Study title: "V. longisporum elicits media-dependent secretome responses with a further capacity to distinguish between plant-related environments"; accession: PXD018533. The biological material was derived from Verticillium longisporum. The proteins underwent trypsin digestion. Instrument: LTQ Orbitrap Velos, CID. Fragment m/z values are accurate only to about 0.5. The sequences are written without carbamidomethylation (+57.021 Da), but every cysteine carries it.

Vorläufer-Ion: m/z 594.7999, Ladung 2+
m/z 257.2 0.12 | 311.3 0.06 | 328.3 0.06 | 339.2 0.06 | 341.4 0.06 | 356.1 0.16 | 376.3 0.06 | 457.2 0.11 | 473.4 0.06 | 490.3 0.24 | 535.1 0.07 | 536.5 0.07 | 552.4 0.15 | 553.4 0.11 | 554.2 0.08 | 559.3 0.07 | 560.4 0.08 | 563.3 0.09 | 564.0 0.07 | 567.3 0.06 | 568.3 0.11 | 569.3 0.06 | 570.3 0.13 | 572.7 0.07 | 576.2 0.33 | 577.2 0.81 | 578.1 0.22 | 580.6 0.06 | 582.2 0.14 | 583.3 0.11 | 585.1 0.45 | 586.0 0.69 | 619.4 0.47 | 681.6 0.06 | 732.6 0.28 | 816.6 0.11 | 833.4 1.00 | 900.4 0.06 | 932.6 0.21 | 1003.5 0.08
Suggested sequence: ANAVTIENSNR
Probability correct: 99%
Not ruled out: n/a
Matched intensity: 54% | Backbone bonds with an ion: 9 of 10 | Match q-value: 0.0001 | Observed mass: 1187.585 Da | Order taken from the database: N10-R11
Marked peaks: 833.4 y7, 586.0 prec-H2O^2, 619.4 y5, 732.6 y6, 490.3 y4, 932.6 y8, 356.1 b4, 552.4 b6-H2O, 570.3 b6, 257.2 b3, 457.2 b5, 1003.5 y9, 559.3 y10^2, 376.3 y3, 328.3 a4, 339.2 b4-NH3, 900.4 b9